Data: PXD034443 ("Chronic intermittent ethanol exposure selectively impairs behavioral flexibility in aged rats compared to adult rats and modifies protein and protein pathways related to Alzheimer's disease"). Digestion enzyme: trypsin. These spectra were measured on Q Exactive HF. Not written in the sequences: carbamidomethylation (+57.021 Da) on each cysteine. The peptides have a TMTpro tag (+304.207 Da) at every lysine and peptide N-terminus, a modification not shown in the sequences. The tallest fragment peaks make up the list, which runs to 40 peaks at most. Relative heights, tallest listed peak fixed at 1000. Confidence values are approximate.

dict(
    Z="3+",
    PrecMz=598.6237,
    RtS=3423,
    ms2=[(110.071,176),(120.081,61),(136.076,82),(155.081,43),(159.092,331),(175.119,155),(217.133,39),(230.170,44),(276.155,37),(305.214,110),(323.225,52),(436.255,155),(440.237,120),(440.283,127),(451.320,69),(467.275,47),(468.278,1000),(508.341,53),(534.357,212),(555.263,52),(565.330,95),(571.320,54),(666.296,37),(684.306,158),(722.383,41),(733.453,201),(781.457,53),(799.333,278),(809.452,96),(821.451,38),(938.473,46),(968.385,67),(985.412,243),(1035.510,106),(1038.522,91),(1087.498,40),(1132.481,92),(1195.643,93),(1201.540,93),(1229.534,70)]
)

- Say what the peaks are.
    110.071 imm. H
  120.081 imm. F
  136.076 imm. Y
  159.092 imm. W
  175.119 y1
  305.214 tag ion
  440.237 y3
  440.283 a1
  468.278 b1
  555.263 y4
  565.330 b2
  666.296 y5-H2O
  684.306 y5
  781.457 a4
  799.333 y6
  809.452 b4
  968.385 y7-NH3
  985.412 y7
  1132.481 y8
  1229.534 y9

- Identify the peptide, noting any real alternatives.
  YPPFWDEDQHR (very high)

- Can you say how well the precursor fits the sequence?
  The calculated m/z is 598.6237, so the error is -0.1 ppm.

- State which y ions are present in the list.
  y1, y3, y4, y5, y6, y7, y8 and y9.